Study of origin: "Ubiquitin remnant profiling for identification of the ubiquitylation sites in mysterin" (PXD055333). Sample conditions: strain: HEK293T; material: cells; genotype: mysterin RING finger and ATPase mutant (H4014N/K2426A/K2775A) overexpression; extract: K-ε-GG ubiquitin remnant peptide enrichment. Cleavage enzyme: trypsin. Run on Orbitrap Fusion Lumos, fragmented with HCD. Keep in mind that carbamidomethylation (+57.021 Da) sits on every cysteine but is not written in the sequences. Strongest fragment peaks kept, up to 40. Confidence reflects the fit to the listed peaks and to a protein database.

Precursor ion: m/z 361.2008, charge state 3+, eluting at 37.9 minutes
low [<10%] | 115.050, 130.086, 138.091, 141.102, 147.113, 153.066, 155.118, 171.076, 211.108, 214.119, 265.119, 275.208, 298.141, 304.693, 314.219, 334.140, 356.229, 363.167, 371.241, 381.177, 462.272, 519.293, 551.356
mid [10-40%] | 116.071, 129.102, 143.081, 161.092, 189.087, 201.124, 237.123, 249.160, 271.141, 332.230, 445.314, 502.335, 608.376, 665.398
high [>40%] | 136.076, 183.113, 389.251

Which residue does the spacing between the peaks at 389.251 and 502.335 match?
The observed gap, 113.084, agrees with the residue mass of leucine or isoleucine (L/I), 113.084.

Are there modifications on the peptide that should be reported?
Yes, it bears a diglycine remnant of ubiquitin on K7.

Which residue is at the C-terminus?
Lysine, K.

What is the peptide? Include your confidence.
EVSTYIK(+114.04)K
Confidence in the match: 99%
Also possible: none close

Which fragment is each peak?
129.102 y1-H2O | 130.086 y1-NH3 | 136.076 imm Y | 147.113 y1 | 201.124 a2 | 211.108 b2-H2O | 298.141 b3-H2O | 371.241 y2-H2O | 389.251 y2 | 502.335 y3 | 519.293 internal YIK(+114.04) | 665.398 y4